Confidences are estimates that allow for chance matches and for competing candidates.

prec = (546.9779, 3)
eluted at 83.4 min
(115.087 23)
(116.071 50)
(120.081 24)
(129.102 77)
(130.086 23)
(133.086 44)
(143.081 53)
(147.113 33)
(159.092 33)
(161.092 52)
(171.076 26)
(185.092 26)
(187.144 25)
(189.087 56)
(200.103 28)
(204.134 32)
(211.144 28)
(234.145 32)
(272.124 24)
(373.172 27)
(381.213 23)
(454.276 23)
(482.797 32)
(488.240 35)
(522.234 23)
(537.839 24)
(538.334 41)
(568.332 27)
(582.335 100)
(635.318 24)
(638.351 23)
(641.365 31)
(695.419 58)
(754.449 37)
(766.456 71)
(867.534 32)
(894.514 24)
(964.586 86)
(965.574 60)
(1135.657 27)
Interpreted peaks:
y1 +K	147.113
y2 +G	204.134
y4 +HL	454.276
y6 +GA	582.335
y7 +L	695.419
y8 +A	766.456
y9 +Q	894.514
y12 +GLA	1135.657
y12(2+)	568.332
b2 +ST	189.087
y1-H2O	129.102
y1-NH3	130.086
b2-H2O	171.076
b3-H2O	272.124
b4-H2O	373.172
a2	161.092
What it could be:
#1 STTTIGLAQALGAHLGK (prob. 99%)
Monoisotopic mass: 1637.9101 Da | Mass error: +1.1 ppm | Backbone bonds with an ion: 9 of 16 | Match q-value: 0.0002 | From protein: C-1-tetrahydrofolate synthase, cytoplasmic (A0A0F7SN47) | Protein positions: 404-420 | Precursor neutral mass: 1637.912 Da | Order not fixed by the main ion series: S1-T2, T3-I5, G6-A8, G12-A13, H14-L15
Looks chimeric with: KPLILFFSK/2 at m/z 546.84, with y2 234.145, y3 381.213, y5 641.365, y6 754.449, y7 867.534, y8 964.586

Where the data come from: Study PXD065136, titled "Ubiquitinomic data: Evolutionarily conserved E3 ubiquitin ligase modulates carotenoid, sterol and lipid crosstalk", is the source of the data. The sample material stems from Phaffia rhodozyma. Proteins were cut into peptides with trypsin. Recorded with HCD fragmentation (instrument: Q Exactive HF-X).